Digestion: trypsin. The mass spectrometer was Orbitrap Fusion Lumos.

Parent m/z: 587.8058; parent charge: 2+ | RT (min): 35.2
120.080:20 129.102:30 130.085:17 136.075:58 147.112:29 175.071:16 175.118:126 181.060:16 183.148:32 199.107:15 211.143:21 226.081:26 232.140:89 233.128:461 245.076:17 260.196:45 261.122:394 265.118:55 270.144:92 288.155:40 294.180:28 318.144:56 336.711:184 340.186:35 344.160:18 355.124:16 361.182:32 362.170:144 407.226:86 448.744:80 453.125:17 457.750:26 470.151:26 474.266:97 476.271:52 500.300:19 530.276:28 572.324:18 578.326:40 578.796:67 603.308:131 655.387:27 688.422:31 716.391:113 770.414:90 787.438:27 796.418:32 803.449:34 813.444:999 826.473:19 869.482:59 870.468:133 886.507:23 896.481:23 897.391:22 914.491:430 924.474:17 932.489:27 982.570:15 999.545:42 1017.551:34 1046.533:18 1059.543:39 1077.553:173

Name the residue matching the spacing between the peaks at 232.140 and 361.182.
The difference is 129.042, which corresponds to glutamate (E), residue mass 129.043.

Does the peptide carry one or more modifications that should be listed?
None to report.

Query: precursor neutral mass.
The expression (m/z − 1.00728) × 2 evaluates to 1173.597 Da.

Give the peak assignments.
  175.12 y1
  232.14 y2
  361.18 y3
  474.27 y4
  603.31 y5
  716.39 y6
  813.44 y7
  407.23 y7++
  914.49 y8
  457.75 y8++
  1077.55 y9
  261.12 b2
  362.17 b3
  896.48 y8-H2O
  448.74 y8-H2O++
  1059.54 y9-H2O
  530.28 y9-H2O++
  344.16 b3-H2O
  796.42 b7-H2O
  233.13 a2
  578.80 precursor-H2O++
  183.15 internal PL-CO
  199.11 internal TP
  211.14 internal PL
  265.12 internal YT
  340.19 internal PLE
  136.08 immonium Y

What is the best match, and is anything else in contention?
PYTPLELEGR (confident, 99%)

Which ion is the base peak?
Assignment for m/z 813.444: y7, i.e. the last 7 residues (PLELEGR), charge 1+.

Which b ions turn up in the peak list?
b2 and b3.